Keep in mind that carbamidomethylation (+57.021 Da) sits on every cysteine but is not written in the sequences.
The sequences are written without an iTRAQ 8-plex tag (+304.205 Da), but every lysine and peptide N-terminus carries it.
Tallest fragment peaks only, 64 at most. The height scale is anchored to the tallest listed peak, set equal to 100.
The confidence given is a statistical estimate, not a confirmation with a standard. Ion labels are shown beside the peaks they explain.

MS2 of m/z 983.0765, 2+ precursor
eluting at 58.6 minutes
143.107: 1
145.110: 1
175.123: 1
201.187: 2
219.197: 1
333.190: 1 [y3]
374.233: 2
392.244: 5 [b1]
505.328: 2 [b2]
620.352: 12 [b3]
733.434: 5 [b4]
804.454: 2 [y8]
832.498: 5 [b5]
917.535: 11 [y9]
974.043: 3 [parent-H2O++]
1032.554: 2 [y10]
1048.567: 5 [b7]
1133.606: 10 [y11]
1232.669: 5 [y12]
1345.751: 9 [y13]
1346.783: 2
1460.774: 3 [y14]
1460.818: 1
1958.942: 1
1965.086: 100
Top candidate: SLDLVTDLSSALLGTR
Confidence: very high
Chemical formula: C78[13C]7H149N22[15N]O29
Share of listed intensity explained: 41%
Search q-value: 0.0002
Residues whose order the peaks leave open: S9-L13, G14-R16

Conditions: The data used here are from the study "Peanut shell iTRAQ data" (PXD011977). In terms of species, the sample is from Arachis hypogaea. Sample conditions: run type: fraction series; material: shell; extract: high-pH reversed-phase peptide fraction; itraq channels: mixed treatment conditions. Digestion: trypsin. Instrument | TripleTOF 5600.